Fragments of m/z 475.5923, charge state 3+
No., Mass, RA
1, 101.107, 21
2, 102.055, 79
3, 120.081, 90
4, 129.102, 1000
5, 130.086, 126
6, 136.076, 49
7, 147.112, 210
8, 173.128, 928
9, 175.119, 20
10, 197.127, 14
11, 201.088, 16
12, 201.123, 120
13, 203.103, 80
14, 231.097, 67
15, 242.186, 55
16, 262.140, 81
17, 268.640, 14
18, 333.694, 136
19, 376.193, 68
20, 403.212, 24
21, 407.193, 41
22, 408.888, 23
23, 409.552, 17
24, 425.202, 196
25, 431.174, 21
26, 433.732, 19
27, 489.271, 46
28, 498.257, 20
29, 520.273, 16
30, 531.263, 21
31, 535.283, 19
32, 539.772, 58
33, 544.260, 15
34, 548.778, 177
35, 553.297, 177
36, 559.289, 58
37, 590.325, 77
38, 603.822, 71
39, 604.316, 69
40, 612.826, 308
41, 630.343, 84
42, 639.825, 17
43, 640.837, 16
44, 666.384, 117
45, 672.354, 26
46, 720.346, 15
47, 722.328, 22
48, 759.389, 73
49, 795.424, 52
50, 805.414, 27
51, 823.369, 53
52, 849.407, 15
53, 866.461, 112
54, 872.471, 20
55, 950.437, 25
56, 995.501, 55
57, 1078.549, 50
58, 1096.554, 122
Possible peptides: {"SLKTEAELKYDK": "99%"}
Modified residues: none
Molecular formula: C63H105N15O22
Calculated monoisotopic mass: 1423.7559 Da
Mass error: -0.6 ppm
Intensity explained: 88%
Bonds covered: 10 of 11
Protein match: Apolipophorins (100120378, A0A7M7G5E8)
Protein's organism: Nasonia vitripennis
Measured neutral mass: 1423.755 Da
Residues whose order the peaks leave open: S1-L2
Ions assigned:
- imm(K), 101.107
- imm(E), 102.055
- y1-H2O+, 129.102
- y1-NH3+, 130.086
- imm(Y), 136.076
- y1+, 147.112
- a2+, 173.128
- internal EA, 201.088
- b2+, 201.123
- internal TE-CO, 203.103
- internal TE, 231.097
- internal LK, 242.186
- y2+, 262.140
- y4-NH3++, 268.640
- y5++, 333.694
- y3-H2O+, 407.193
- y10+++, 408.888
- y3+, 425.202
- internal TEAE, 431.174
- y7++, 433.732
- y8++, 498.257
- internal LKYD, 520.273
- y4-H2O+, 535.283
- y9-H2O++, 539.772
- y9++, 548.778
- y4+, 553.297
- y10-H2O++, 603.822
- y10-NH3++, 604.316
- y10++, 612.826
- b6+, 630.343
- b11++, 639.825
- y5+, 666.384
- b7+, 759.389
- y6+, 795.424
- y7+, 866.461
- b8+, 872.471
- y8+, 995.501
- y9-H2O+, 1078.549
- y9+, 1096.554

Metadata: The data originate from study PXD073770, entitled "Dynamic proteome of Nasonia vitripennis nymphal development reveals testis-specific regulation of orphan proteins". This sample is of Nasonia vitripennis origin. Enzyme used for proteolysis: trypsin. Spectrometer: Q Exactive HF.